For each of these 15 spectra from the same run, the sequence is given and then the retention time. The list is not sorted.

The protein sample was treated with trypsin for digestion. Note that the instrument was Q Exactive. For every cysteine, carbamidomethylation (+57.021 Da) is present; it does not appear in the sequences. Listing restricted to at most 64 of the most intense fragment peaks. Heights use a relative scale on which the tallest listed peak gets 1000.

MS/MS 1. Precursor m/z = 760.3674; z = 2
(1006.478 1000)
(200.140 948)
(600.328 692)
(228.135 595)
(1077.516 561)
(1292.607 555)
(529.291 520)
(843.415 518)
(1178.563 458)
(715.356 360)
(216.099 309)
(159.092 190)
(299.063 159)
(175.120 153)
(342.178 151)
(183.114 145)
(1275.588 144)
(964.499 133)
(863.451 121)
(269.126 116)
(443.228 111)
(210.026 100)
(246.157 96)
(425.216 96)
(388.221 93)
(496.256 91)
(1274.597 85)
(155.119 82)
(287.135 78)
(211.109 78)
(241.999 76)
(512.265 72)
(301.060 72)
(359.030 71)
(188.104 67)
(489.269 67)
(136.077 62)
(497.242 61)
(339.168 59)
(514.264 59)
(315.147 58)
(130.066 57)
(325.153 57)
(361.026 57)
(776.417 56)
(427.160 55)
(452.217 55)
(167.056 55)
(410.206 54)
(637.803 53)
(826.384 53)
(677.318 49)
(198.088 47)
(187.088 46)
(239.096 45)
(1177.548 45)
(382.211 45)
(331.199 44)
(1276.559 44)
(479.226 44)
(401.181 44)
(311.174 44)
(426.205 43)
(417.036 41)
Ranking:
* NLNTAYQDAPWAR | 0.99
Ions assigned: 136.077 = immonium Y | 159.092 = immonium W | 175.120 = y1 | 188.104 = int NT-CO | 198.088 = int NT-H2O | 200.140 = a2 | 211.109 = b2-NH3 | 216.099 = int NT | 228.135 = b2 | 246.157 = y2 | 269.126 = int NTA-H2O | 287.135 = int NTA | 325.153 = b3-NH3 | 342.178 = b3 | 425.216 = b4-H2O | 426.205 = b4-NH3 | 443.228 = b4 | 496.256 = b5-H2O | 497.242 = b5-NH3 | 512.265 = y4-NH3 | 514.264 = b5 | 529.291 = y4 | 600.328 = y5 | 637.803 = y11-H2O 2+ | 715.356 = y6 | 826.384 = y7-NH3 | 843.415 = y7 | 1006.478 = y8 | 1077.516 = y9 | 1178.563 = y10 | 1274.597 = b11 | 1275.588 = y11-NH3 | 1292.607 = y11
RT: 84.7 min

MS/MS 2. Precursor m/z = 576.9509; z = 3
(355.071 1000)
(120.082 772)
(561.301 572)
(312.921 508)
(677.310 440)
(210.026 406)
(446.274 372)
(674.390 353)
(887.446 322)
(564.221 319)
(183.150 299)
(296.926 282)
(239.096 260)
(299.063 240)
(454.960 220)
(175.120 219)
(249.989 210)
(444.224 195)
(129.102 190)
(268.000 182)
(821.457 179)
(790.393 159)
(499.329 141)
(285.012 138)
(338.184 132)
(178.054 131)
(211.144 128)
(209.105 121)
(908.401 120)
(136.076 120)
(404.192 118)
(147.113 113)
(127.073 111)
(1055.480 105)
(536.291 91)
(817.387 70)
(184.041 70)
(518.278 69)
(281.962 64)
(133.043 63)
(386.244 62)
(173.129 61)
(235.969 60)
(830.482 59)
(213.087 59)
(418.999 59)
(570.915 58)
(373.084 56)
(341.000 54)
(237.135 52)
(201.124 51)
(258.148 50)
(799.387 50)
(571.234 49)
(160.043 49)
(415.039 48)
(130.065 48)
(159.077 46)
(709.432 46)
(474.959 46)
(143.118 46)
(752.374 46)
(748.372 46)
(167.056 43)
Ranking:
* VHTPTPDCFLDGITR | 0.99
Ions assigned: 120.082 = immonium F | 133.043 = immonium C(cam) | 175.120 = y1 | 237.135 = b2 | 338.184 = b3 | 446.274 = y4 | 518.278 = b5-H2O | 536.291 = b5 | 561.301 = y5 | 674.390 = y6 | 748.372 = b7 | 821.457 = y7 | 908.401 = b8 | 1055.480 = b9
RT: 104.9 min

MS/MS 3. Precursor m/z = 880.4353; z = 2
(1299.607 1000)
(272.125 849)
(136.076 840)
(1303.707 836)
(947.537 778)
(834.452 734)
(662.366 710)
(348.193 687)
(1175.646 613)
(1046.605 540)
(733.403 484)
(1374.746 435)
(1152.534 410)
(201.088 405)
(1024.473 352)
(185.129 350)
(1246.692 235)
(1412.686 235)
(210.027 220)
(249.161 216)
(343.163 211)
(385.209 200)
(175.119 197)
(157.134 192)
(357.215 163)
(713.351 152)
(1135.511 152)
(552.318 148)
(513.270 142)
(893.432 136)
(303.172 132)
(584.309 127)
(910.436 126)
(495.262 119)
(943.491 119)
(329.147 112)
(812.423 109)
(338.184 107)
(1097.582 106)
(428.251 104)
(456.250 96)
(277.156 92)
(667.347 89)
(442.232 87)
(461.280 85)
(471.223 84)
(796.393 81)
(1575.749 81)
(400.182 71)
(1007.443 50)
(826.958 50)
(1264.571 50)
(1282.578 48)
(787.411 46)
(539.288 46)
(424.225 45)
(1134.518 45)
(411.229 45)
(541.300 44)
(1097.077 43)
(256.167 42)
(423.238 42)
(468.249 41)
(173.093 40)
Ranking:
* ALYIFQNNEDTLYR | 0.99
Ions assigned: 136.076 = immonium Y | 157.134 = a2 | 175.119 = y1 | 185.129 = b2 | 338.184 = y2 | 348.193 = b3 | 424.225 = int YIF | 461.280 = b4 | 552.318 = y4 | 667.347 = y5 | 796.393 = y6 | 910.436 = y7 | 1007.443 = y8-NH3 | 1024.473 = y8 | 1134.518 = y9-H2O | 1135.511 = y9-NH3 | 1152.534 = y9 | 1282.578 = y10-NH3 | 1299.607 = y10 | 1412.686 = y11 | 1575.749 = y12
Further peaks fit a co-eluting peptide: AEALAGAEVLTAPAAFTR/2 at m/z 879.97, with 201.088 = b2 | 272.125 = b3 | 385.209 = b4 | 423.238 = y3 | 456.250 = b5 | 513.270 = b6 | 584.309 = b7 | 662.366 = y6 | 713.351 = b8 | 733.403 = y7 | 812.423 = b9 | 834.452 = y8 | 947.537 = y9 | 1046.605 = y10 | 1097.582 = b12 | 1175.646 = y11 | 1246.692 = y12 | 1303.707 = y13 | 1374.746 = y14
RT: 105.0 min

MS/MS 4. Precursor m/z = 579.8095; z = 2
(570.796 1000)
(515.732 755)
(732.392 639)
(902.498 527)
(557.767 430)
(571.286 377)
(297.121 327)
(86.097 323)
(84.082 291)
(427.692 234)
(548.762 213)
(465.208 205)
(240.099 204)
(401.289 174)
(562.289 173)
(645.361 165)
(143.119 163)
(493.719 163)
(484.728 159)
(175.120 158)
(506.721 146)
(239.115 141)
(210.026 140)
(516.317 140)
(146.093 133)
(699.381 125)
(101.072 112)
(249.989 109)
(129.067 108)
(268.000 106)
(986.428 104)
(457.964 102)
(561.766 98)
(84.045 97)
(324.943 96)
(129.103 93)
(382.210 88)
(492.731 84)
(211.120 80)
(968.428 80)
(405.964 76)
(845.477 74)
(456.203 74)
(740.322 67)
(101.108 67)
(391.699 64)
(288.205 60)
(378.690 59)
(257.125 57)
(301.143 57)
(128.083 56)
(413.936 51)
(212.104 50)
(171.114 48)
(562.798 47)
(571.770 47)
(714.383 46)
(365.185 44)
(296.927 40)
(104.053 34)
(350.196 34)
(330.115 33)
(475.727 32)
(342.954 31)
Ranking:
* QQGLSEDILR | 0.99
Ions assigned: 84.045 = immonium E-H2O | 86.097 = immonium L/I | 101.072 = a1 | 143.119 = int GL-CO | 171.114 = int GL | 175.120 = y1 | 239.115 = b2-H2O | 240.099 = b2-NH3 | 257.125 = b2 | 288.205 = y2 | 297.121 = b3-NH3 | 401.289 = y3 | 516.317 = y4 | 645.361 = y5 | 714.383 = y6-H2O | 732.392 = y6 | 740.322 = b7-H2O | 845.477 = y7 | 902.498 = y8
RT: 71.4 min

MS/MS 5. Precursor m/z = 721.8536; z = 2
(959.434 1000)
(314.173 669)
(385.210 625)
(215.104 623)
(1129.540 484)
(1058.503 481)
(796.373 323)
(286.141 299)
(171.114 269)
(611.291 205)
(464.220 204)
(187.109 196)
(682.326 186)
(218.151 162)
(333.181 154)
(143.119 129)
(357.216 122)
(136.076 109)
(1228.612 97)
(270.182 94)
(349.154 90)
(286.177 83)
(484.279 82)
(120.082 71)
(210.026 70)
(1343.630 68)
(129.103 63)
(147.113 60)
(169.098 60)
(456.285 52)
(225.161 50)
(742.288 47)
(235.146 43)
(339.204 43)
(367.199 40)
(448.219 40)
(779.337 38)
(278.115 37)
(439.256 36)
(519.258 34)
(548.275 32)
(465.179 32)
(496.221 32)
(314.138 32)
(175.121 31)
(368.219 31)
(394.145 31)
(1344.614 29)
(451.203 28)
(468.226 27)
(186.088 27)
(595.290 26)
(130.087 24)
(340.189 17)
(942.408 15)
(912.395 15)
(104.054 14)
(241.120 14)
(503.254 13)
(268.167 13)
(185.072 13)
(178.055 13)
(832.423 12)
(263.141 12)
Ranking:
* VDVAVYNAFMDAK | 0.99
Ions assigned: 104.054 = immonium M | 120.082 = immonium F | 129.103 = y1-H2O | 130.087 = y1-NH3 | 136.076 = immonium Y | 143.119 = int VA-CO | 147.113 = y1 | 171.114 = int VA | 186.088 = int NA | 187.109 = a2 | 215.104 = b2 | 218.151 = y2 | 235.146 = int VY-CO | 263.141 = int VY | 270.182 = int VAV | 278.115 = int YN | 286.141 = int DVA | 286.177 = a3 | 314.173 = b3 | 333.181 = y3 | 349.154 = int YNA | 357.216 = a4 | 367.199 = b4-H2O | 385.210 = b4 | 394.145 = int FMD | 448.219 = int AVYN | 456.285 = a5 | 464.220 = y4 | 465.179 = int AFMD | 484.279 = b5 | 496.221 = int YNAF | 611.291 = y5 | 682.326 = y6 | 779.337 = y7-NH3 | 796.373 = y7 | 832.423 = b8 | 942.408 = y8-NH3 | 959.434 = y8 | 1058.503 = y9 | 1129.540 = y10 | 1228.612 = y11 | 1343.630 = y12
RT: 105.8 min

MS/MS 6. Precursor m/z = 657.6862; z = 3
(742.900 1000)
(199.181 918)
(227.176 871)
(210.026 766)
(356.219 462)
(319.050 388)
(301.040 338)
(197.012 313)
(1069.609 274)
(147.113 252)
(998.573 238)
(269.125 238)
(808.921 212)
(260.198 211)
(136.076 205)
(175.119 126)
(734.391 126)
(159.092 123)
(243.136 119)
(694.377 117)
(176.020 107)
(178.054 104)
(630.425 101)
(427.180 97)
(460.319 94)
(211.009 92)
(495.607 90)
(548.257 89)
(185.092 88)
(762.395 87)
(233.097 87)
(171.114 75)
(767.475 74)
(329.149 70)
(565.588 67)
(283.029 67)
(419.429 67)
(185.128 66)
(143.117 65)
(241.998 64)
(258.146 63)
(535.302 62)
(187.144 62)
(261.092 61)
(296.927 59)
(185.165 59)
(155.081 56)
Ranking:
* LLEMPGNFAGSSHGISILK | 0.99
Ions assigned: 143.117 = int GI-CO | 147.113 = y1 | 155.081 = int PG | 171.114 = int GI | 187.144 = y3 2+ | 199.181 = a2 | 227.176 = b2 | 233.097 = int EM-CO | 243.136 = int LE | 258.146 = int GIS | 260.198 = y2 | 261.092 = int EM | 269.125 = int PGN | 356.219 = b3 | 460.319 = y4 | 535.302 = y11 2+ | 630.425 = y6 | 694.377 = y14 2+ | 734.391 = y15-NH3 2+ | 742.900 = y15 2+ | 767.475 = y7 | 998.573 = y10 | 1069.609 = y11
RT: 112.8 min

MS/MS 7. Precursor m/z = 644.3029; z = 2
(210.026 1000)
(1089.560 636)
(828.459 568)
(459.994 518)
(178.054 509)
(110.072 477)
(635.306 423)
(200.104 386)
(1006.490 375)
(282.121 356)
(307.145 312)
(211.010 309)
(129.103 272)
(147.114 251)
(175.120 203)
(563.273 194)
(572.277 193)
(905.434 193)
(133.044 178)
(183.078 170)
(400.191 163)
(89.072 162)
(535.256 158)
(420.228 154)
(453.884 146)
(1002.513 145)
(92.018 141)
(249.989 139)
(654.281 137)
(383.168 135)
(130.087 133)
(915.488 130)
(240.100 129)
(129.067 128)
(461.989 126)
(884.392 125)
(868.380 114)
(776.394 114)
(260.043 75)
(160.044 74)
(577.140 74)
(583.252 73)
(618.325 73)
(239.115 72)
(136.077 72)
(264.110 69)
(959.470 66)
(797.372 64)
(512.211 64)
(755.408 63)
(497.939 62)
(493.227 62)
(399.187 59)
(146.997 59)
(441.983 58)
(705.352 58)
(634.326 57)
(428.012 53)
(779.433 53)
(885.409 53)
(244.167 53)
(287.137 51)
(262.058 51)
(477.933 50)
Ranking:
* SGHTEAAVDLCK | 0.99
Ions assigned: 110.072 = immonium H | 129.103 = y1-H2O | 130.087 = y1-NH3 | 133.044 = immonium C(cam) | 147.114 = y1 | 264.110 = b3-H2O | 282.121 = b3 | 307.145 = y2 | 383.168 = b4 | 420.228 = y3 | 512.211 = b5 | 535.256 = y4 | 563.273 = y10-H2O 2+ | 572.277 = y10 2+ | 583.252 = b6 | 634.326 = y5 | 635.306 = p-H2O 2+ | 654.281 = b7 | 705.352 = y6 | 776.394 = y7 | 868.380 = b9 | 905.434 = y8 | 1006.490 = y9
Further peaks fit a co-eluting peptide: AQSSSPISGVAER/2 at m/z 644.83, with 175.120 = y1 | 200.104 = b2 | 287.137 = b3 | 618.325 = y6 | 828.459 = y8 | 915.488 = y9 | 1089.560 = y11
RT: 45.6 min

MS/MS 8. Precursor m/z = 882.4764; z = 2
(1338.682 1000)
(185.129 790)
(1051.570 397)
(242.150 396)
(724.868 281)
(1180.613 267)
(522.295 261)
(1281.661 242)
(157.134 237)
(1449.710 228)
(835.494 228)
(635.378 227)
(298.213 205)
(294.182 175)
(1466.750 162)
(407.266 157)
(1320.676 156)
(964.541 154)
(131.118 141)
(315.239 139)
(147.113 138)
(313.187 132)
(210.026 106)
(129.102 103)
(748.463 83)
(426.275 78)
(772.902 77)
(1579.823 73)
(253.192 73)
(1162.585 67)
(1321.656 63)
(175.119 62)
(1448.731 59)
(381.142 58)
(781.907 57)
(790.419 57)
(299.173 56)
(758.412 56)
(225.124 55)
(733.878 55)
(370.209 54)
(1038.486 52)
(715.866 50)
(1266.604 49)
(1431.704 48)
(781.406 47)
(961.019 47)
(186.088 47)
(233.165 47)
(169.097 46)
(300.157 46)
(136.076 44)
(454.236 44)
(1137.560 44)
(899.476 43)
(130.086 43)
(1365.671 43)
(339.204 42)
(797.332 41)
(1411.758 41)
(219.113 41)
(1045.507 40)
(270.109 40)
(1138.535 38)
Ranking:
* IALQGTESESIIDLFK | 0.99
Ions assigned: 129.102 = y1-H2O | 130.086 = y1-NH3 | 147.113 = y1 | 157.134 = a2 | 185.129 = b2 | 186.088 = int QG | 242.150 = int LQ | 294.182 = y2 | 298.213 = b3 | 299.173 = int LQG | 313.187 = int ALQ | 370.209 = int ALQG | 407.266 = y3 | 426.275 = b4 | 522.295 = y4 | 635.378 = y5 | 724.868 = y13-H2O 2+ | 733.878 = y13 2+ | 748.463 = y6 | 781.406 = y14-H2O 2+ | 781.907 = y14-NH3 2+ | 790.419 = y14 2+ | 835.494 = y7 | 964.541 = y8 | 1051.570 = y9 | 1180.613 = y10 | 1281.661 = y11 | 1320.676 = y12-H2O | 1321.656 = y12-NH3 | 1338.682 = y12 | 1448.731 = y13-H2O | 1449.710 = y13-NH3 | 1466.750 = y13 | 1579.823 = y14
RT: 120.6 min

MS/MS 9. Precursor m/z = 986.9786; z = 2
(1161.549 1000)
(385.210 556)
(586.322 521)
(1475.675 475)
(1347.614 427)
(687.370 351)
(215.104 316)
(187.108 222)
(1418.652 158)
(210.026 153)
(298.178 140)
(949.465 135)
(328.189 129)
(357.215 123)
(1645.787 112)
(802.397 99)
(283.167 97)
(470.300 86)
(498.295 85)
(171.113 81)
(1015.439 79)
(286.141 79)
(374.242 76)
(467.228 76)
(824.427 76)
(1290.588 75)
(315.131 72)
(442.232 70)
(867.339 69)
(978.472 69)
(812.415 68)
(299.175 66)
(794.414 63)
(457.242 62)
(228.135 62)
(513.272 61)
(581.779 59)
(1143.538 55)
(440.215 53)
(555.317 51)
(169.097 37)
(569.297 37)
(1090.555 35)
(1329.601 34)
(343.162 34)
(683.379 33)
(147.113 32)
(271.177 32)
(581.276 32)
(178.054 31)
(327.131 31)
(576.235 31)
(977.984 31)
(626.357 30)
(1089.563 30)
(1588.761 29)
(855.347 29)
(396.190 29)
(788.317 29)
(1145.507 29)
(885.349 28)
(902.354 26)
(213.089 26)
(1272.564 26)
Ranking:
* DVIGLGAGEPDFDTPDNIK | 0.99
Ions assigned: 147.113 = y1 | 171.113 = int IG | 187.108 = a2 | 213.089 = int PD | 215.104 = b2 | 228.135 = int NI | 299.175 = int GLGA | 315.131 = int GAGE | 327.131 = int PDN | 328.189 = b3 | 343.162 = int DNI | 357.215 = y3-NH3 | 374.242 = y3 | 385.210 = b4 | 440.215 = int PDNI | 470.300 = a5 | 498.295 = b5 | 555.317 = b6 | 569.297 = y5-NH3 | 576.235 = int PDFDT | 581.276 = y10 2+ | 586.322 = y5 | 626.357 = b7 | 683.379 = b8 | 687.370 = y6 | 794.414 = b9-H2O | 802.397 = y7 | 812.415 = b9 | 949.465 = y8 | 977.984 = p-H2O 2+ | 978.472 = p-NH3 2+ | 1143.538 = y10-H2O | 1161.549 = y10 | 1290.588 = y11 | 1329.601 = y12-H2O | 1347.614 = y12 | 1418.652 = y13 | 1475.675 = y14 | 1588.761 = y15 | 1645.787 = y16
RT: 114.5 min

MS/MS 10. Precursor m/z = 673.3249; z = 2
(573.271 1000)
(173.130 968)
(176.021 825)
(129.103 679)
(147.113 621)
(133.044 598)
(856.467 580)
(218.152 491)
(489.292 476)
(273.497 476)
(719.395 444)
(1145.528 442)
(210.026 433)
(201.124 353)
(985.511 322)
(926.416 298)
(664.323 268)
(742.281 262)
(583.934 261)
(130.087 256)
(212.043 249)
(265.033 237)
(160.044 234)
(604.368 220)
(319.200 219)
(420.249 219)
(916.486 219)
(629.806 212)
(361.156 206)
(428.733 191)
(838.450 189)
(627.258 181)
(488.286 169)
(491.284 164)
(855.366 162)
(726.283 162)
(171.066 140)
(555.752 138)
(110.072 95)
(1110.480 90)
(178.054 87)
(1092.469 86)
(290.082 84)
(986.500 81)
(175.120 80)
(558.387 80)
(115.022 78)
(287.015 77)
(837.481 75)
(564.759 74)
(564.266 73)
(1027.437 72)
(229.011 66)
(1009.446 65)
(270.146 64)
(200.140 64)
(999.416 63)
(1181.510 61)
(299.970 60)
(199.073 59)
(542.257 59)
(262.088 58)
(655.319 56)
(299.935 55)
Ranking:
* SLCEHDLATTAK | 0.99
Ions assigned: 110.072 = immonium H | 129.103 = y1-H2O | 130.087 = y1-NH3 | 133.044 = immonium C(cam) | 147.113 = y1 | 173.130 = a2 | 200.140 = y2-H2O | 201.124 = b2 | 218.152 = y2 | 262.088 = int CE-CO | 290.082 = int CE | 319.200 = y3 | 361.156 = b3 | 420.249 = y4 | 428.733 = y8 2+ | 491.284 = y5 | 555.752 = b10-H2O 2+ | 564.266 = y10-H2O 2+ | 564.759 = b10 2+ | 573.271 = y10 2+ | 604.368 = y6 | 627.258 = b5 | 629.806 = y11 2+ | 664.323 = p-H2O 2+ | 719.395 = y7 | 742.281 = b6 | 838.450 = y8-H2O | 855.366 = b7 | 856.467 = y8 | 926.416 = b8 | 985.511 = y9 | 1009.446 = b9-H2O | 1027.437 = b9 | 1110.480 = b10-H2O | 1145.528 = y10 | 1181.510 = b11-H2O
RT: 49.0 min

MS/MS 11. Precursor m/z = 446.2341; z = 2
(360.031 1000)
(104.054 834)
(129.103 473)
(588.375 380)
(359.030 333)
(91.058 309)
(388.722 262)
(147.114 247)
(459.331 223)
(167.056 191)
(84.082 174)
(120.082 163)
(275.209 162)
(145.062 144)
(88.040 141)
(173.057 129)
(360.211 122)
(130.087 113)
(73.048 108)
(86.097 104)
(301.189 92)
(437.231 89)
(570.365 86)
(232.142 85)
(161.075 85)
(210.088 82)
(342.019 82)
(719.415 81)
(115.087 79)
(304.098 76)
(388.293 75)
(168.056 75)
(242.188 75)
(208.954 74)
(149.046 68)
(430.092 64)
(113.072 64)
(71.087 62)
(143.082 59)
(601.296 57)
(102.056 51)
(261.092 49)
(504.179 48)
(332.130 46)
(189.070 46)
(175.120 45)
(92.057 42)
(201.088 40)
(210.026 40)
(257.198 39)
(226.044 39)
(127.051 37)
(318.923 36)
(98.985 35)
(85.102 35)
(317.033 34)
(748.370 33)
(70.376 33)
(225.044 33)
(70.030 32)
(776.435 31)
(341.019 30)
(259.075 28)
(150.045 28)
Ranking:
* DGMEALKK | 0.99
Ions assigned: 84.082 = immonium K-NH3 | 86.097 = immonium L/I | 88.040 = a1 | 102.056 = immonium E | 104.054 = immonium M | 129.103 = y1-H2O | 130.087 = y1-NH3 | 145.062 = a2 | 147.114 = y1 | 161.075 = int GM-CO | 173.057 = b2 | 189.070 = int GM | 201.088 = int EA | 242.188 = int LK | 257.198 = y2-H2O | 261.092 = int ME | 275.209 = y2 | 304.098 = b3 | 332.130 = int MEA | 360.211 = y6 2+ | 388.293 = y3 | 388.722 = y7 2+ | 437.231 = p-H2O 2+ | 459.331 = y4 | 504.179 = b5 | 570.365 = y5-H2O | 588.375 = y5 | 719.415 = y6 | 776.435 = y7
RT: 30.4 min

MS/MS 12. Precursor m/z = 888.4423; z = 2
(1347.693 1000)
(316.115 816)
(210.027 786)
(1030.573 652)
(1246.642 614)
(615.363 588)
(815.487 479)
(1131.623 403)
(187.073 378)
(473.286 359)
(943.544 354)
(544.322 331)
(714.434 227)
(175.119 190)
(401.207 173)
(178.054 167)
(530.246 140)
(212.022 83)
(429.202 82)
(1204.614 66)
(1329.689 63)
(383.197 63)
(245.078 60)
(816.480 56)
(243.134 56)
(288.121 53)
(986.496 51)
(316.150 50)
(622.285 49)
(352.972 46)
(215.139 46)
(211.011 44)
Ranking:
* ADEITDTSQTVAAGQLR | 0.99
Ions assigned: 175.119 = y1 | 187.073 = b2 | 215.139 = int IT | 243.134 = int EI | 245.078 = int DE | 288.121 = a3 | 316.115 = b3 | 401.207 = a4 | 429.202 = b4 | 473.286 = y4 | 530.246 = b5 | 544.322 = y5 | 615.363 = y6 | 714.434 = y7 | 815.487 = y8 | 943.544 = y9 | 1030.573 = y10 | 1131.623 = y11 | 1246.642 = y12 | 1329.689 = y13-H2O | 1347.693 = y13
RT: 79.1 min

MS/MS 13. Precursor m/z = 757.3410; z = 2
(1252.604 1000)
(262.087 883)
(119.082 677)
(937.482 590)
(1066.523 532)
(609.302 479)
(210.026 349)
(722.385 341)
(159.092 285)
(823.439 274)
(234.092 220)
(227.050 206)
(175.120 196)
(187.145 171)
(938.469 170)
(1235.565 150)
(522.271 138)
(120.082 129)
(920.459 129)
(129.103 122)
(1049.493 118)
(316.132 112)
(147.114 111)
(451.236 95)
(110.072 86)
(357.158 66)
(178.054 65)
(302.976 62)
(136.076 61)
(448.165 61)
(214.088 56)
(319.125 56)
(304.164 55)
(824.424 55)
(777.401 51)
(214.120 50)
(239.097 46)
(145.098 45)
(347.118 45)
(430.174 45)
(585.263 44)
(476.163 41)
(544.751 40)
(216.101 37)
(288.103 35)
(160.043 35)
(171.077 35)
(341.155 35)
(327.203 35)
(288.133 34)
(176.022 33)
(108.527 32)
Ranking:
* TCWENTLSAFER | 0.99
Ions assigned: 120.082 = immonium F | 159.092 = immonium W | 175.120 = y1 | 216.101 = int NT | 234.092 = a2 | 262.087 = b2 | 304.164 = y2 | 316.132 = int WE | 319.125 = int CW-CO | 347.118 = int CW | 430.174 = int WEN | 448.165 = b3 | 451.236 = y3 | 476.163 = int CWE | 522.271 = y4 | 609.302 = y5 | 722.385 = y6 | 823.439 = y7 | 920.459 = y8-NH3 | 937.482 = y8 | 1049.493 = y9-NH3 | 1066.523 = y9 | 1235.565 = y10-NH3 | 1252.604 = y10
RT: 104.7 min

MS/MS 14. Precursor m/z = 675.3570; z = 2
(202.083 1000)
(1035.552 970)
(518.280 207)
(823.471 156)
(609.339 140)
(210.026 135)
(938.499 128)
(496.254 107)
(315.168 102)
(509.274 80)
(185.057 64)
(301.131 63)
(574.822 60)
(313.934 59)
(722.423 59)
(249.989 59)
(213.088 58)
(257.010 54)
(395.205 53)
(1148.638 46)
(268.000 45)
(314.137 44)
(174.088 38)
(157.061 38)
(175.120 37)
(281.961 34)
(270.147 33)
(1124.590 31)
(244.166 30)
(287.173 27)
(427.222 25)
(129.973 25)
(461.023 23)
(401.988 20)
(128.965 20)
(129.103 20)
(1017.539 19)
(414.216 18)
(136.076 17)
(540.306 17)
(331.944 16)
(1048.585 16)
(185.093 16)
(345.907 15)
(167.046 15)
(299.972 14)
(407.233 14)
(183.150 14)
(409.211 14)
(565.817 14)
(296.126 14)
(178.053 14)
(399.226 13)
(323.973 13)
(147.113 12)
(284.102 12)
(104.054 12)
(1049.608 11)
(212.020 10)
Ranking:
* SNLPDTLLTGYR | 0.99
Ions assigned: 136.076 = immonium Y | 174.088 = a2 | 175.120 = y1 | 185.057 = b2-NH3 | 185.093 = int PD-CO | 202.083 = b2 | 213.088 = int PD | 287.173 = a3 | 296.126 = int PDT-H2O | 314.137 = int PDT | 315.168 = b3 | 395.205 = y3 | 427.222 = int LPDT | 496.254 = y4 | 509.274 = y9-H2O 2+ | 518.280 = y9 2+ | 540.306 = int PDTLL | 565.817 = y10-H2O 2+ | 574.822 = y10 2+ | 609.339 = y5 | 722.423 = y6 | 823.471 = y7 | 938.499 = y8 | 1017.539 = y9-H2O | 1035.552 = y9 | 1148.638 = y10
RT: 94.8 min

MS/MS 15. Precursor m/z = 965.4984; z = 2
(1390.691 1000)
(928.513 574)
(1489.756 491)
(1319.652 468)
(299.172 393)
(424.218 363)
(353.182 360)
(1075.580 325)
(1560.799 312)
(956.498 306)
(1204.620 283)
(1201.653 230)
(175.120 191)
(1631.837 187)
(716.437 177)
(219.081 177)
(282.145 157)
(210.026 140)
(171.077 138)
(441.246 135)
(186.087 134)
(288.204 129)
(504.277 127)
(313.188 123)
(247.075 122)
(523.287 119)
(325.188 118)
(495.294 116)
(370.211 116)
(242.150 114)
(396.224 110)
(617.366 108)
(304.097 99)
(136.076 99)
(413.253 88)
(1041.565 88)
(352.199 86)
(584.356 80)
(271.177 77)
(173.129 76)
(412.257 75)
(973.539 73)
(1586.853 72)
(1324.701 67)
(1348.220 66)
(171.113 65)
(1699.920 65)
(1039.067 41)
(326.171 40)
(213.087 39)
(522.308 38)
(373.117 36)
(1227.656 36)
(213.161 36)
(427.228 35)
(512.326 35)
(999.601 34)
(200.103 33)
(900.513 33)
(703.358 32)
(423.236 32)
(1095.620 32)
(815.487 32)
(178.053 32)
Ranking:
* QGLAAVADEFPDVISEIR | 0.99
Ions assigned: 171.113 = int GL | 175.120 = y1 | 186.087 = b2 | 213.087 = int PD | 213.161 = int VI | 242.150 = int GLA | 271.177 = a3 | 282.145 = b3-NH3 | 288.204 = y2 | 299.172 = b3 | 313.188 = int GLAA | 352.199 = b4-H2O | 353.182 = b4-NH3 | 370.211 = b4 | 413.253 = a5 | 423.236 = b5-H2O | 424.218 = b5-NH3 | 441.246 = b5 | 504.277 = y4 | 522.308 = b6-H2O | 523.287 = b6-NH3 | 617.366 = y5 | 716.437 = y6 | 928.513 = y8 | 956.498 = p-H2O 2+ | 1075.580 = y9 | 1204.620 = y10 | 1319.652 = y11 | 1390.691 = y12 | 1489.756 = y13 | 1560.799 = y14 | 1631.837 = y15
RT: 120.1 min